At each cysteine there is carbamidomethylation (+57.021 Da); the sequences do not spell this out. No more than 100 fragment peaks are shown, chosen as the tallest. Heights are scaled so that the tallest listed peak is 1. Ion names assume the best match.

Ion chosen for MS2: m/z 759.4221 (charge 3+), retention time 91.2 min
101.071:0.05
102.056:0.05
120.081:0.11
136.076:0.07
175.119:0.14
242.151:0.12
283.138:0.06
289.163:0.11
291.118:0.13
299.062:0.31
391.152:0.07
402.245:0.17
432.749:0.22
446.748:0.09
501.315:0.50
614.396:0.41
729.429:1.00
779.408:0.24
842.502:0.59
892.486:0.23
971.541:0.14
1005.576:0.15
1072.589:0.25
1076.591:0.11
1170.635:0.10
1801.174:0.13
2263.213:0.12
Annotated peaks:
- y6, 729.429
- y7, 842.502
- y4, 501.315
- y5, 614.396
- y9, 1072.589
- b7, 779.408
- b8, 892.486
- y3, 402.245
- b9, 1005.576
- y1, 175.119
- y8, 971.541
- b2, 242.151
- y2, 289.163
- b10, 1076.591
- b8 2+, 446.748
- immonium E, 102.056
- immonium Q, 101.071
Peptide: LQEISHAILAGATEIDIVINR
ID confidence: high, 99%
Modifications: none
Chemical formula: C100H170N28O32
Theoretical neutral mass: 2275.2536 Da
Precursor error: -4.0 ppm
Cleavages seen: 14 of 20
Precursor neutral mass: 2275.244 Da
Order taken from the database: L1-Q2, E3-A7, G11-A12

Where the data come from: The sample was prepared from Drosophila melanogaster. The sample: strain: w1118; material: sperm from seminal vesicles; time: 7 days old; medium: cornmeal medium. The digest was prepared with trypsin. Measurements were performed with Q Exactive as the instrument.